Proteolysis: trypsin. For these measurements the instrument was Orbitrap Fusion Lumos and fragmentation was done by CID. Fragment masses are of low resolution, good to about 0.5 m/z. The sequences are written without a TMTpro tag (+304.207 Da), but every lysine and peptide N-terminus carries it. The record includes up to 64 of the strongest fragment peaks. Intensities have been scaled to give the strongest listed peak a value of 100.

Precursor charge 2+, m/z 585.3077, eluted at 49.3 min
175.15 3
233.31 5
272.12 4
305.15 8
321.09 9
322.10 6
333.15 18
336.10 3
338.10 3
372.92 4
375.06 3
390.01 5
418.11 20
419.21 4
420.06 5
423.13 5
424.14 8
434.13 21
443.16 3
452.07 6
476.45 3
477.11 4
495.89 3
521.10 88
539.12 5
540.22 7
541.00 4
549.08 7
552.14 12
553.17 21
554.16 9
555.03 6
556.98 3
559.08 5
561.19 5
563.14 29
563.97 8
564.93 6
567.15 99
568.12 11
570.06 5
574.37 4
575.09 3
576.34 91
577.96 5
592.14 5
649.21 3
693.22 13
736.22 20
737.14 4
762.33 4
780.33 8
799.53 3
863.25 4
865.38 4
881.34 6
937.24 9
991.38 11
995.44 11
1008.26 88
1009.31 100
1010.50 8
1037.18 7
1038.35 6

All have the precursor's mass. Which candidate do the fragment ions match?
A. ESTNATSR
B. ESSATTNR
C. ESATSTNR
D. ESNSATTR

C - ESATSTNR. The b and y ion matches total 6 for A, 9 for B, 13 for C and 6 for D.

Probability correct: 0.99
Ion assignments: 576.34 precursor-H2O²⁺; 521.10 b2; 434.13 b1; 736.22 y7; 693.22 b4; 995.44 b7; 780.33 b5; 881.34 b6; 561.19 y5-NH3; 592.14 b3; 390.01 y3; 863.25 b6-H2O; 737.14 y7 M+1; 477.11 y4; 762.33 b5-H2O; 272.12 y2-NH3; 175.15 y1; 649.21 y6